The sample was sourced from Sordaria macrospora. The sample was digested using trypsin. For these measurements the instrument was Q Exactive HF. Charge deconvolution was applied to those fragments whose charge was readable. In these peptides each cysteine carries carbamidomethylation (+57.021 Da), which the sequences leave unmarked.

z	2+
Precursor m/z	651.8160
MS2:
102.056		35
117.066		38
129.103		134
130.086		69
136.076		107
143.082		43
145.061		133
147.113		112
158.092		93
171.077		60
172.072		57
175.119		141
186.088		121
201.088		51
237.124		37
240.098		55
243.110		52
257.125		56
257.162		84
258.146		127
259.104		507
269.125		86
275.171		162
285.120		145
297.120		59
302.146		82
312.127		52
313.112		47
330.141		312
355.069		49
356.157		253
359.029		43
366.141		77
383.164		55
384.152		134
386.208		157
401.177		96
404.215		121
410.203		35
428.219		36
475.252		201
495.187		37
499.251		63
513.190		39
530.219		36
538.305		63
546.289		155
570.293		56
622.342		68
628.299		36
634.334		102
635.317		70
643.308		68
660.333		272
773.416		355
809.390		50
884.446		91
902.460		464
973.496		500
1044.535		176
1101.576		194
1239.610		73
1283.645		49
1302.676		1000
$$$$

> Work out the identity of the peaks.
imm. E	102.056
a2	117.066
y1-H2O	129.103
y1-NH3	130.086
internal-AA	143.082
b2	145.061
y1	147.113
internal-NA-CO	158.092
internal-GN	172.072
internal-NA	186.088
internal-AE	201.088
internal-GNA	243.110
internal-NAA	257.125
y2-H2O	257.162
y2-NH3	258.146
b3	259.104
y2	275.171
a4	302.146
b4-H2O	312.127
b4-NH3	313.112
b4	330.141
b5-H2O	383.164
b5-NH3	384.152
y3-H2O	386.208
b5	401.177
y3	404.215
y4	475.252
b6-NH3	513.190
b6	530.219
y5	546.289
b7	643.308
y6	660.333
y7	773.416
y8-H2O	884.446
y8	902.460
y9	973.496
y10	1044.535

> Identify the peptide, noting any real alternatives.
SGNAAELNAAEQK, probability 0.99

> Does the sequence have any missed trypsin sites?
Missed sites: 0.

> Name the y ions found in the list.
y1, y2, y3, y4, y5, y6, y7, y8, y9 and y10.

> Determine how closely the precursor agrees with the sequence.
Error -2.8 ppm vs. calculated m/z 651.8179.

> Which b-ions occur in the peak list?
b2, b3, b4, b5, b6 and b7.